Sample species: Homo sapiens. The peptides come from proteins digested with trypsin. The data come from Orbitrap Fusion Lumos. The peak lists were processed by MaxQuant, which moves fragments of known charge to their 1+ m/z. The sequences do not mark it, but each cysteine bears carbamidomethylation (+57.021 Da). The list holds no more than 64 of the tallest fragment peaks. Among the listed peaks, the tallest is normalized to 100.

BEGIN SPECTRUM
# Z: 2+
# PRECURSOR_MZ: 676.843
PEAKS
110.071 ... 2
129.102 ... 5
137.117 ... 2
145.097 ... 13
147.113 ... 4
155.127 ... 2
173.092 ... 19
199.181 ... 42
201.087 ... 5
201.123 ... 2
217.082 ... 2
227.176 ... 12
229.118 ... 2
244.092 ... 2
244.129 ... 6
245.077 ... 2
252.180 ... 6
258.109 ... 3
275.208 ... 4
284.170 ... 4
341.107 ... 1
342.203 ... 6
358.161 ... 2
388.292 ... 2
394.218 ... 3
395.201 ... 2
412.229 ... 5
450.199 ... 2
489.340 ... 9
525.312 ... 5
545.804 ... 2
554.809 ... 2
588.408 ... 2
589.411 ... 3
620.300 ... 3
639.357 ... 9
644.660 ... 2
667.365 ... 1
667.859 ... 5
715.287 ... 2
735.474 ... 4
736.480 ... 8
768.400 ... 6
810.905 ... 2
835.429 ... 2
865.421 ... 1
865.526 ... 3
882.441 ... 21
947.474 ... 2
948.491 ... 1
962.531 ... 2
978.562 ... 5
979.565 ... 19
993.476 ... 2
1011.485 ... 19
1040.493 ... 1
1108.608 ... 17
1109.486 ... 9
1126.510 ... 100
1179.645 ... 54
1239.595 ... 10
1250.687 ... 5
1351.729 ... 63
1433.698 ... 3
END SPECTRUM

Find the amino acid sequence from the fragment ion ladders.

The precursor has m/z 676.843 and charge 2+, which gives a neutral mass of 1351.671 Da.

For the y series, read from the C-terminus and start from water plus a proton (19.018):
y1 155.127: +136.109 = K(+8.01)
y2 284.170: +129.043 = E
y3 412.229: +128.059 = Q
y4 525.312: +113.083 = L/I
y5 639.357: +114.045 = N
y6 768.400: +129.043 = E
y7 882.441: +114.041 = N
y8 1011.485: +129.044 = E
y9 1126.510: +115.025 = D
y10 1239.595: +113.085 = L/I
Remainder from the last y ion to MH+: 113.08 = L/I

Take a proton (1.007) as the start and read the b series from the N-terminus:
b2 227.176: +226.169 = possibly L/I + L/I
b3 342.203: +115.027 = D

Matched to LLDENENLQEK[Label:13C(6)15N(2)], 1351.671 Da calc. The steps do not tell L from I, so the letters chosen there are not shown by the ladders.

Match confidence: secure, 99%
Identified fragments: 137.12 is y1-H2O, 155.13 is y1, 199.18 is a2, 201.12 is internal LD-CO, 217.08 is internal DE-CO, 227.18 is b2, 229.12 is internal LD, 244.09 is internal EN, 245.08 is internal DE, 258.11 is internal QE, 284.17 is y2, 342.20 is b3, 358.16 is internal LDE, 394.22 is y3-H2O, 395.20 is y3-NH3, 412.23 is y3, 525.31 is y4, 620.30 is y10^2+, 639.36 is y5, 768.40 is y6, 865.42 is y7-NH3, 882.44 is y7, 993.48 is y8-H2O, 1011.49 is y8, 1109.49 is y9-NH3, 1126.51 is y9, 1239.60 is y10